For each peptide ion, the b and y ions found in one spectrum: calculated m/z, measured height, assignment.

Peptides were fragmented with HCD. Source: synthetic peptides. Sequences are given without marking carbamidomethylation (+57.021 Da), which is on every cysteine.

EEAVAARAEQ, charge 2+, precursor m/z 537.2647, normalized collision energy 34
645.331;100 y6
815.437;34 y8
574.294;30 y5
744.400;25 y7
259.092;19 b2
330.130;14 b3
147.076;9 y1
503.257;7 y4
927.453;3 b9
727.373;2 b7
798.410;2 b8
372.704;1 y7++
429.198;1 b4
944.480;1 y9

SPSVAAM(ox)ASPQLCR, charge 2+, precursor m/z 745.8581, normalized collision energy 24
673.345;100 y5
1120.524;88 y10
1049.487;81 y9
760.377;77 y6
831.414;65 y7
978.450;59 y8
442.230;42 b5
731.339;36 b8
818.371;36 b9
513.267;27 b6
371.193;24 b4
660.302;23 b7
702.342;18 y13++
272.124;16 b3
335.150;16 y2
653.816;13 y12++
610.300;12 y11++
1219.592;11 y11
1306.624;11 y12
185.092;10 b2
448.234;10 y3
175.119;9 y1
1156.567;9 b12
576.292;5 y4
1043.483;5 b11
1316.597;5 b13
525.247;4 y9++
560.766;4 y10++
489.728;2 y8++

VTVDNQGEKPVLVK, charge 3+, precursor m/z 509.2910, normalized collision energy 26
663.375;100 y12++
713.899;65 y13++
613.841;26 y11++
201.123;18 b2
556.327;9 y10++
147.113;3 y1
555.386;3 y5
246.181;2 y2
869.545;2 y8
683.481;1 y6

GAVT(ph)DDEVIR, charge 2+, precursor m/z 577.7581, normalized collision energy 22
513.729;100 y8++
927.382;71 y7
228.134;46 b3
631.341;44 y5
746.368;38 y6
175.119;37 y1
288.203;34 y2
524.175;21 b5
549.247;19 y9++
387.271;17 y3
516.314;15 y4
867.313;11 b8
980.397;11 b9
639.202;7 b6
1026.450;7 y8
129.066;6 b2
768.245;6 b7
409.148;5 b4

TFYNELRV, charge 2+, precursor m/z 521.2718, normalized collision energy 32
793.420;100 y6
630.357;36 y5
249.123;16 b2
387.271;13 y3
516.314;8 y4
940.489;6 y7
274.187;4 y2
118.086;2 y1